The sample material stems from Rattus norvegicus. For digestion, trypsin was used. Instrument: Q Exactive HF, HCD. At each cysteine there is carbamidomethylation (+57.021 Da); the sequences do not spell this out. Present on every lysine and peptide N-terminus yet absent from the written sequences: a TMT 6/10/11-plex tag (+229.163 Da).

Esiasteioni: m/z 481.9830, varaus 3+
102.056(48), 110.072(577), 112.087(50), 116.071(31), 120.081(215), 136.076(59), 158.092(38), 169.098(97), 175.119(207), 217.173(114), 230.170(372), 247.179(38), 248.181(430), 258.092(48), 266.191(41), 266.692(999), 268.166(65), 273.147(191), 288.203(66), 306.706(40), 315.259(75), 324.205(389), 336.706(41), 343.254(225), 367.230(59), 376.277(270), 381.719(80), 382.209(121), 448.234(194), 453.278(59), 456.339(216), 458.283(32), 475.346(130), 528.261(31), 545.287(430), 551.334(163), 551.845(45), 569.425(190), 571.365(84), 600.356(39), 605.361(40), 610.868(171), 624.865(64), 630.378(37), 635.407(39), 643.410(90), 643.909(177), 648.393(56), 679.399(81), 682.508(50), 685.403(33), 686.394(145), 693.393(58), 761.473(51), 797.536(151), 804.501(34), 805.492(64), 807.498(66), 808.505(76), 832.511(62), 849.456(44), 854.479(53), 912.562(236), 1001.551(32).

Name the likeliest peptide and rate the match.
LLLLN[Deamidated]DKR [99%]

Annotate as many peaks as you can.
immonium R-NH3 (112.087), y1-NH3 (158.092), y1 (175.119), tag ion (230.170), y2^2 (266.692), a1 (315.259), y3^2 (324.205), b1 (343.254), y4^2 (381.719), b2 (456.339), b3 (569.425), y3-NH3 (630.378), b4 (682.508), b5 (797.536), b6 (912.562)

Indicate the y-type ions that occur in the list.
y1, y2, y3 and y4.